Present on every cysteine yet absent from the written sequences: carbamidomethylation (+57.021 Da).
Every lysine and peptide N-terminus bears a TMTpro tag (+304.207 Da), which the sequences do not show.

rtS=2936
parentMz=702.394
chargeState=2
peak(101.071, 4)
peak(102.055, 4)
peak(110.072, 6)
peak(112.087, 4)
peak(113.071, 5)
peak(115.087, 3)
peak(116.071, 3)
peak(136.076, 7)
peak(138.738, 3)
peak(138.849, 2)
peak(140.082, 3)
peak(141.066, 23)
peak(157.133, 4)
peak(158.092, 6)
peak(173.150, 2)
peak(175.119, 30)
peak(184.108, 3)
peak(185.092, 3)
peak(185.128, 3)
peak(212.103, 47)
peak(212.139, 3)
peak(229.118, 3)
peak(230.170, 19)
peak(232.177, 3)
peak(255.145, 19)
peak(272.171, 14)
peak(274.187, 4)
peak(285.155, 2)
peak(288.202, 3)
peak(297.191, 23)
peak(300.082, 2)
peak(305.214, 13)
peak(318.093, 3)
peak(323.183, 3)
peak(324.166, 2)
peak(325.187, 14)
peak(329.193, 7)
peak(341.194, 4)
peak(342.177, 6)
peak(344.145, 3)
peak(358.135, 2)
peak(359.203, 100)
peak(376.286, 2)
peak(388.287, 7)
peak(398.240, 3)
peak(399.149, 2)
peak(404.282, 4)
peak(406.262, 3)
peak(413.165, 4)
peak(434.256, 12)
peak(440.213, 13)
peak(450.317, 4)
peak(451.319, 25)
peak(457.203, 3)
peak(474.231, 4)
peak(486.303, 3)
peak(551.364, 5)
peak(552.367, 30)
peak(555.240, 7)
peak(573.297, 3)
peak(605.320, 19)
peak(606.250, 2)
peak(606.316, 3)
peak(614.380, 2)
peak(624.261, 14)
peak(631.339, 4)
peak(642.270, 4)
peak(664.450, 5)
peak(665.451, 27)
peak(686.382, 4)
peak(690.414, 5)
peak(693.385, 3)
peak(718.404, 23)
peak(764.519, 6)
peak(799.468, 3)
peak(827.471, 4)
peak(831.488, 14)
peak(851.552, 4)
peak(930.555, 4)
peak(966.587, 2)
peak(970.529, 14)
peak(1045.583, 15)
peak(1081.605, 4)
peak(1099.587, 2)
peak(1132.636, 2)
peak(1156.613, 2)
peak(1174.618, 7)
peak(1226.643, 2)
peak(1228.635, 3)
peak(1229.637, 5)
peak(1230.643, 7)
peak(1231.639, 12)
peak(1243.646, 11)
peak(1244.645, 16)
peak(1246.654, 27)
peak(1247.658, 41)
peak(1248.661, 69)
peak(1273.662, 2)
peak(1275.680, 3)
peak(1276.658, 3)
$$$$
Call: EGNILVDSPR (confidence 99%)
Elemental formula: C54[13C]7H103N15[15N]2O20; Monoisotopic mass: 1402.7741 Da; Matched intensity: 34%; Bonds covered: 8 of 9; Neutral mass: 1402.773 Da; Order not shown by the fragments: G2-N3
Matched peaks: {"359.203": "y3", "175.119": "y1", "718.404": "b4", "255.145": "y2-17", "605.320": "b3", "1045.583": "b7", "970.529": "y9", "272.171": "y2", "831.488": "b5", "305.214": "tag ion", "434.256": "b1", "158.092": "y1-17", "342.177": "y3-17", "112.087": "immonium R-17", "474.231": "y4", "686.382": "y6", "930.555": "b6", "341.194": "y3-18", "102.055": "immonium E", "406.262": "a1", "457.203": "y4-17", "693.385": "precursor-18(2+)", "799.468": "y7", "398.240": "int GNIL", "573.297": "y5", "285.155": "int GNI"}

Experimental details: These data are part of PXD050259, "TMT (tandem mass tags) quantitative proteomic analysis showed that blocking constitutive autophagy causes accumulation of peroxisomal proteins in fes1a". This one is from Arabidopsis thaliana. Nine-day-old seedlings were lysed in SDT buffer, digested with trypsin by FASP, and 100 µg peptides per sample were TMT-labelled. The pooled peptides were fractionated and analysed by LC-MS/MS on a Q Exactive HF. Experimental condition: material: seedlings; medium: MS solid medium. Cleaved with trypsin. Which instrument and fragmentation? Q Exactive HF and HCD.